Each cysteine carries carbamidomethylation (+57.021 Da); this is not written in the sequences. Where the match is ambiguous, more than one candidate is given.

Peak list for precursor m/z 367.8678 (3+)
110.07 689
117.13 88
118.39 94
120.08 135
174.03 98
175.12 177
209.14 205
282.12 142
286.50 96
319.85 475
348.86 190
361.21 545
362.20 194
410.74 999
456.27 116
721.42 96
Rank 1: GSHVFTAARR
P(correct): 0.90
Mods: none | Chemical formula: C47H76N18O13 | Theoretical neutral mass: 1100.5839 Da | Mass error: -2.1 ppm | Backbone bonds with an ion: 5 of 9 | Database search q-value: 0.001 | Species: Mus musculus | Order not shown by the fragments: F5-R9
Peak labels: 110.07 Imm-H | 120.08 Imm-F | 175.12 y1 | 282.12 b3 | 319.85 y8^3 | 348.86 y9^3 | 361.21 y6^2 | 410.74 y7^2 | 456.27 y4-NH3 | 721.42 y6

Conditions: Organisms in this study: Homo sapiens and Mus musculus. Experimental condition: strain: C57BL/6; material: cerebellum; genotype: wild type; extract: whole tissue lysate (8 M urea); method: Orbitrap Exploris 480. Proteins were subjected to digestion with trypsin. The method of fragmentation was HCD.